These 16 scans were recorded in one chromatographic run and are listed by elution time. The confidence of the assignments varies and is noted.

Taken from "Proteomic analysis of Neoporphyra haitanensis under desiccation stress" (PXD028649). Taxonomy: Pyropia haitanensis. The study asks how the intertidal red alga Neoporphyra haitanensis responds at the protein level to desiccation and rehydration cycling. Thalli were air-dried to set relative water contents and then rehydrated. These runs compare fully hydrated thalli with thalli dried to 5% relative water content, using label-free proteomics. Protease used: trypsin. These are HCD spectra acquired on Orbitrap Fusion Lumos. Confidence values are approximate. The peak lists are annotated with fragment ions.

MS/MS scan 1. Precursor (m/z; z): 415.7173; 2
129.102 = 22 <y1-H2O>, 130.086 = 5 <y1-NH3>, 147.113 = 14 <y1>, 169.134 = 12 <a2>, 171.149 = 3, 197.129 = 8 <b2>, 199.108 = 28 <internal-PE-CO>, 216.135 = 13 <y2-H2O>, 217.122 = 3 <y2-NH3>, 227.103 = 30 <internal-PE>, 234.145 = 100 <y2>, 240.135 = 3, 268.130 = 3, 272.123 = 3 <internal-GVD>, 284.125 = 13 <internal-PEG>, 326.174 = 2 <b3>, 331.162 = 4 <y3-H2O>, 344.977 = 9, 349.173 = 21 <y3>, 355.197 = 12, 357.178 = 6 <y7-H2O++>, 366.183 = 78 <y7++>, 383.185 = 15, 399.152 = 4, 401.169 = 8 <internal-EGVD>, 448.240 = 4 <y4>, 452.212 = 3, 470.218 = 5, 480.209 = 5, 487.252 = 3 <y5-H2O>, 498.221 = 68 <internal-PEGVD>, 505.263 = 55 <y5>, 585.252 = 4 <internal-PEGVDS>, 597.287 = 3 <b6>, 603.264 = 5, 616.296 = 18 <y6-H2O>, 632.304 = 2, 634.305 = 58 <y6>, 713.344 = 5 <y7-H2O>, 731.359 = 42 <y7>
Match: VPEGVDSK (confident)
Explained intensity: 90%

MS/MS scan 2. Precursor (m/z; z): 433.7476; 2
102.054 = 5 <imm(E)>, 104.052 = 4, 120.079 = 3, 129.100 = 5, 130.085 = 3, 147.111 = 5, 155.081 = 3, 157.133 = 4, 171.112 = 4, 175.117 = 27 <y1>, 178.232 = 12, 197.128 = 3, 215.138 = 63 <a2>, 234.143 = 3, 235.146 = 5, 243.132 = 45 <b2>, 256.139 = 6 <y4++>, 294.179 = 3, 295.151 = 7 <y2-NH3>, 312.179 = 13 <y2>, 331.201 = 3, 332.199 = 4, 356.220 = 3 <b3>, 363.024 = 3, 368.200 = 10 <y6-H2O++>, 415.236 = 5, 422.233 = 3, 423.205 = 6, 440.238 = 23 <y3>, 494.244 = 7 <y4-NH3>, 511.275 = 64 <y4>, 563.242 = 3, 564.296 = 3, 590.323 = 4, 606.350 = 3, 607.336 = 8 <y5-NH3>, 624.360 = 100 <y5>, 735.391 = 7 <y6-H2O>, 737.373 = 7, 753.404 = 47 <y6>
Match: LELAQHR (confident)
Explained intensity: 81%

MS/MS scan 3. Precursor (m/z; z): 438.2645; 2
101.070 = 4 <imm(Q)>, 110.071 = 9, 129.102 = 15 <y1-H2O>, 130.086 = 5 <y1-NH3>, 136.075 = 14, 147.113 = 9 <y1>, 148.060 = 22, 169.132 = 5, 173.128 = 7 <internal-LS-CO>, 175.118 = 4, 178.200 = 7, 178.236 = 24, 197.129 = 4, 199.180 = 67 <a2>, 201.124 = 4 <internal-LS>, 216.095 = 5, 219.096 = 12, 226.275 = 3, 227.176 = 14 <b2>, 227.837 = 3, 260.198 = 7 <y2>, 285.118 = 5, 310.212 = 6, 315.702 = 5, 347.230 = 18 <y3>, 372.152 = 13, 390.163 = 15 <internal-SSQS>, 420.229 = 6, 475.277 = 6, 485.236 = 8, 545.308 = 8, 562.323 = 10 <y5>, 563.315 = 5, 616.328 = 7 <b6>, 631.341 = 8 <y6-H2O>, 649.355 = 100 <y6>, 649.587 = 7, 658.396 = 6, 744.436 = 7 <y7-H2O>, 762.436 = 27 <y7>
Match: LLSSQSLK (fairly confident)
Explained intensity: 63%

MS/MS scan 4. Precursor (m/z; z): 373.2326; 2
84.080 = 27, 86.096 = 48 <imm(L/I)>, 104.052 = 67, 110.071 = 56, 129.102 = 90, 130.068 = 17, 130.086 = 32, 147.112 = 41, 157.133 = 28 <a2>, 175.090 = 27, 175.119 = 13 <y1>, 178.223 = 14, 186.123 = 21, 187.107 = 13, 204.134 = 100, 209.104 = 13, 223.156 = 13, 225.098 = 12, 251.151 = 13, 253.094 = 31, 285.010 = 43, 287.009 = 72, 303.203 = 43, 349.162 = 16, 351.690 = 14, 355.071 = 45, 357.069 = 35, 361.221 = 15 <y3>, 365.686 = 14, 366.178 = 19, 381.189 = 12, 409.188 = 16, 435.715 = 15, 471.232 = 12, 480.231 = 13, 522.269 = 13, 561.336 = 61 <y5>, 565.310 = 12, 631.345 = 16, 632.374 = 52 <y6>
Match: IASLVSR (leaning)

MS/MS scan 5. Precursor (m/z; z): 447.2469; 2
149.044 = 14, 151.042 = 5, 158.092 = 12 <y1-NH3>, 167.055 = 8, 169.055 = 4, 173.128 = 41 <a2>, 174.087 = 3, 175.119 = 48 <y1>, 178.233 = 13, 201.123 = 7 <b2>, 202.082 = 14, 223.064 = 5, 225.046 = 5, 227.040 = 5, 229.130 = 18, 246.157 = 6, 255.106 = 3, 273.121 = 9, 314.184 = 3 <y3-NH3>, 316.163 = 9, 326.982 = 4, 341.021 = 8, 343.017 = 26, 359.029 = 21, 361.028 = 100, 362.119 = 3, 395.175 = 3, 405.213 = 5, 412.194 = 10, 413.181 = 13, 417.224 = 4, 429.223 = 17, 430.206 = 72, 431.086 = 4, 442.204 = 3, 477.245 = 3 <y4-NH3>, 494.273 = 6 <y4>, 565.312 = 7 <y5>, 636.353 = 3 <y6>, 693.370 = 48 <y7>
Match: SLGAAYGVR (confident)
Explained intensity: 30%

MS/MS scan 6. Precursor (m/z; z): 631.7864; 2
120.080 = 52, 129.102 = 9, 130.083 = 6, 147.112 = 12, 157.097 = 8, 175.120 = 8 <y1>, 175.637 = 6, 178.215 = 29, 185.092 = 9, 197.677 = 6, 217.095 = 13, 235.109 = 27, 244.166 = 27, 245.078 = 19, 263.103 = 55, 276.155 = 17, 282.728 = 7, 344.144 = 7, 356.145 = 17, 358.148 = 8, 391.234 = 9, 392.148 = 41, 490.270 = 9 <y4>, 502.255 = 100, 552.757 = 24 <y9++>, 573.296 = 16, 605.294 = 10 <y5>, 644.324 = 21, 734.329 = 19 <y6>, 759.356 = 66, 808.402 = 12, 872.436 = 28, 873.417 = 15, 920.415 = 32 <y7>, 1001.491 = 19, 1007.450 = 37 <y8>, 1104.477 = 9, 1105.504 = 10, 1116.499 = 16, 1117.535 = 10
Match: ASPSWEDESVR (confident)
Explained intensity: 16%

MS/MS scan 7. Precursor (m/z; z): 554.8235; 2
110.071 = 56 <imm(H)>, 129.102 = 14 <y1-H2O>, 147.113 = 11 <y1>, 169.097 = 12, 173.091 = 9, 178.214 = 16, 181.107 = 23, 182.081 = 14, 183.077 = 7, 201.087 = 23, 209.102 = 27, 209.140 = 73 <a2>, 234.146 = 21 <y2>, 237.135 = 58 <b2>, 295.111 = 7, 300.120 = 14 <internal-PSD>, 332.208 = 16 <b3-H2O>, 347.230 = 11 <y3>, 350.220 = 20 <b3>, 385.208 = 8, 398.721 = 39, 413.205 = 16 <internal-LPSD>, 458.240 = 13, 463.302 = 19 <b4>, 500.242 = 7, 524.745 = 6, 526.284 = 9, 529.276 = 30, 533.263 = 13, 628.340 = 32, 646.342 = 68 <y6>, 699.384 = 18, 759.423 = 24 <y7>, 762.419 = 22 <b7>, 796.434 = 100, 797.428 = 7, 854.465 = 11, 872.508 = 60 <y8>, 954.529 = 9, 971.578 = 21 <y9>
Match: HVILPSDISK (confident)
Explained intensity: 54%

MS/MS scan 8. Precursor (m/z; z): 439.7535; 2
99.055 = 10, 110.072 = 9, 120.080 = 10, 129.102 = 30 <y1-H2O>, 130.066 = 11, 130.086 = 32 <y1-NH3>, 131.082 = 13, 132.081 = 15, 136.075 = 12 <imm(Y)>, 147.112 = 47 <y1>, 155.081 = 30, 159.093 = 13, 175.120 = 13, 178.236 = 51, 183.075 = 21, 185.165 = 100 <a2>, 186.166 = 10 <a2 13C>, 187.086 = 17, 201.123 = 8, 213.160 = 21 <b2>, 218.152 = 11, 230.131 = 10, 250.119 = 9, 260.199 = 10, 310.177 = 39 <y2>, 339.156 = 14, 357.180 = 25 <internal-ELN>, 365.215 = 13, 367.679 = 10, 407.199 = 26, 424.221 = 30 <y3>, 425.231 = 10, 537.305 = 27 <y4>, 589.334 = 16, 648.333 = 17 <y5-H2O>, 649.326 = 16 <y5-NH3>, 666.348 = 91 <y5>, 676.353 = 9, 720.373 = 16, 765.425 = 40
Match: LVELNYK (confident)
Explained intensity: 54%

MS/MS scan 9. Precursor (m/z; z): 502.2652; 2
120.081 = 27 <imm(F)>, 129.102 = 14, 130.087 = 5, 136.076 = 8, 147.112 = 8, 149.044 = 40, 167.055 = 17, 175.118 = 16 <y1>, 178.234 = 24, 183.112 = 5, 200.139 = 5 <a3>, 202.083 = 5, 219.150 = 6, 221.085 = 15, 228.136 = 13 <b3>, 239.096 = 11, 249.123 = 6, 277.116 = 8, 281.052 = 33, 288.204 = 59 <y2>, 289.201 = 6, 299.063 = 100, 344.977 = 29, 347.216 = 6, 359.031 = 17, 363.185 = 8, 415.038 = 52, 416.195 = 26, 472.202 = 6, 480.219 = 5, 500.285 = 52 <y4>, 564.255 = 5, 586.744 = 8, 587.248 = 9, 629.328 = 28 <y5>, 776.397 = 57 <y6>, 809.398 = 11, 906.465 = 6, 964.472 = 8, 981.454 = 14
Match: AGVFEPDLR (fairly confident)
Explained intensity: 33%

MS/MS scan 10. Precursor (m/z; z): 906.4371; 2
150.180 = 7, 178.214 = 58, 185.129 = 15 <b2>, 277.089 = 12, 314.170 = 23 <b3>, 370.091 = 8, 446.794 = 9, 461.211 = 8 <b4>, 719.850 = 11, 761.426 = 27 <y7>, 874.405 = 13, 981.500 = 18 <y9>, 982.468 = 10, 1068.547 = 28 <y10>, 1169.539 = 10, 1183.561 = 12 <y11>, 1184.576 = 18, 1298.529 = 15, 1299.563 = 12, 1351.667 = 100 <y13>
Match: LAEM(+15.99)PADSGYPAYLAAR (fairly confident)
Explained intensity: 56%

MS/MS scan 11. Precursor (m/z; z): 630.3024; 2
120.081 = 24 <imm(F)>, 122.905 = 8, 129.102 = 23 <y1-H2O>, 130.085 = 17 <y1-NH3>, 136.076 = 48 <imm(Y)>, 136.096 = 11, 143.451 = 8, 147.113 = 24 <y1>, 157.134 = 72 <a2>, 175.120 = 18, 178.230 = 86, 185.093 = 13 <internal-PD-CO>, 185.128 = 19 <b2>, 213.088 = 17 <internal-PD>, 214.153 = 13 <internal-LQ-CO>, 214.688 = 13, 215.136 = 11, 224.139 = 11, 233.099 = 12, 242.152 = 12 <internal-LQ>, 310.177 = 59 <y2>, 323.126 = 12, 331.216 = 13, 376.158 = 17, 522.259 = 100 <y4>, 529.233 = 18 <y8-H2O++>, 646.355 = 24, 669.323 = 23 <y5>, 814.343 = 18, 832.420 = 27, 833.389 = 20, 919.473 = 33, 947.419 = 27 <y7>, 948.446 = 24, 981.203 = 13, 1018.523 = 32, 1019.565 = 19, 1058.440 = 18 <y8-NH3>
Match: ALQDYFPDYK (confident)
Explained intensity: 55%

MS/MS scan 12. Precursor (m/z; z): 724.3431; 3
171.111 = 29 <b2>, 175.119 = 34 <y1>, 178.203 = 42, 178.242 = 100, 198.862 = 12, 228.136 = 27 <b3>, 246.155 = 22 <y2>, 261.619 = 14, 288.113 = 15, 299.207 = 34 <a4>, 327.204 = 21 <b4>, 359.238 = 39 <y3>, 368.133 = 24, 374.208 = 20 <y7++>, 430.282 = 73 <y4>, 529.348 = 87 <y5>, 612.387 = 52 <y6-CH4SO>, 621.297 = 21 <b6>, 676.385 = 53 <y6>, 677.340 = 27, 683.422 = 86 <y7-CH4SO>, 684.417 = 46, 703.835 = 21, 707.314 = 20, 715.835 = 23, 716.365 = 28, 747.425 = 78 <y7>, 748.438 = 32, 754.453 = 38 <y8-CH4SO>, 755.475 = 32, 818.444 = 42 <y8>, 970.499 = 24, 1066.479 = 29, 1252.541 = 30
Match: AVGVFM(+15.99)EGGSDADTAAM(+15.99)VALAR (confident)
Explained intensity: 59%

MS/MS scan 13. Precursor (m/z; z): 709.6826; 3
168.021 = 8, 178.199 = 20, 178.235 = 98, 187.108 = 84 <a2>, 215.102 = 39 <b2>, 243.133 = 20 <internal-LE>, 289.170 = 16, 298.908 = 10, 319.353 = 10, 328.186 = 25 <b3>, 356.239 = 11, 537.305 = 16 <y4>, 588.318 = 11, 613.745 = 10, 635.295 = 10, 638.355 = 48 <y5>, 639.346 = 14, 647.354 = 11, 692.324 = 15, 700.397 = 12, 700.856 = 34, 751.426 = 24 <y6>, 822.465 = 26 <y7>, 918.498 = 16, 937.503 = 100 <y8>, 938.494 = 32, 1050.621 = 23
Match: DVLEANSM(+15.99)NSIDAITYQVK (fairly confident)
Explained intensity: 51%

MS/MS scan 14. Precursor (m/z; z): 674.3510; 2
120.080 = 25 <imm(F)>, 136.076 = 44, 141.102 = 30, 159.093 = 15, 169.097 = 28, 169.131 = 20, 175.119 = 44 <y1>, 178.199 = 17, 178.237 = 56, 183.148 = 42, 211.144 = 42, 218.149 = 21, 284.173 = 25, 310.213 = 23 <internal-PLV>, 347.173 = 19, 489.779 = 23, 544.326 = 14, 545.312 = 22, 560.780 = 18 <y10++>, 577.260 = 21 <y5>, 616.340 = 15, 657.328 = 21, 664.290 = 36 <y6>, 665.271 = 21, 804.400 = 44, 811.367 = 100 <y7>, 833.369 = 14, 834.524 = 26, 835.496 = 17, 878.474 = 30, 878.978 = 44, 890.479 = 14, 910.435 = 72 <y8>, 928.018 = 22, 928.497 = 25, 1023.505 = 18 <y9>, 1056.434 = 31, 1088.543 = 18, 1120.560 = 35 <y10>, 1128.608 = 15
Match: GGLPLVFSGETDR (confident)
Explained intensity: 34%

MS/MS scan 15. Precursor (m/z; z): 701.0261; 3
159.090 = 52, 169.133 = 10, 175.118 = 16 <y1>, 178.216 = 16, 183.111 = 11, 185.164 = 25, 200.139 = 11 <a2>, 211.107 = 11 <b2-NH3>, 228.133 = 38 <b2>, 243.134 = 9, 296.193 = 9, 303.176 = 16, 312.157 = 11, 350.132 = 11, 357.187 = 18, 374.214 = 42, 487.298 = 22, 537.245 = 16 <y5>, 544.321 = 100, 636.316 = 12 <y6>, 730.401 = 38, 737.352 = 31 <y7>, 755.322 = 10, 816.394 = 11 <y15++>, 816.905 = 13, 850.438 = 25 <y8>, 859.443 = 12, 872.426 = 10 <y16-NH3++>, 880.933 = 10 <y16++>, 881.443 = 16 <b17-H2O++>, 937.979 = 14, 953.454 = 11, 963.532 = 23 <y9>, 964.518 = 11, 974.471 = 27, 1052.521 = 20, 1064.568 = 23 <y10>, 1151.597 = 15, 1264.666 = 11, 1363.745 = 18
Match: LNIELSDDHTLLTVSGAM(+15.99)R (confident)
Explained intensity: 31%

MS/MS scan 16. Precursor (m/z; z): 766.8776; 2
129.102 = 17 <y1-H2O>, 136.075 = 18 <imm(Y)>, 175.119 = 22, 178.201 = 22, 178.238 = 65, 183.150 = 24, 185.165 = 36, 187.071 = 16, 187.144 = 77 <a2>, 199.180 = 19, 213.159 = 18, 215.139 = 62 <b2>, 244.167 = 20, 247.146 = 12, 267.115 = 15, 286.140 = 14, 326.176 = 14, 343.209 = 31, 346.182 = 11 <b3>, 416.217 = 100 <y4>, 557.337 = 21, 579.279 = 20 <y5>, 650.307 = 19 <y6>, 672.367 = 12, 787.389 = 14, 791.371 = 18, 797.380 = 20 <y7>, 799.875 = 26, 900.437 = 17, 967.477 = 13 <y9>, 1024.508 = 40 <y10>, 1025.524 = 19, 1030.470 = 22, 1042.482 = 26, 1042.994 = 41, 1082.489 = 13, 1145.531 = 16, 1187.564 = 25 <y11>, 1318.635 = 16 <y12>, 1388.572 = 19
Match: TLMYGGLFAYPGDK (confident)
Explained intensity: 42%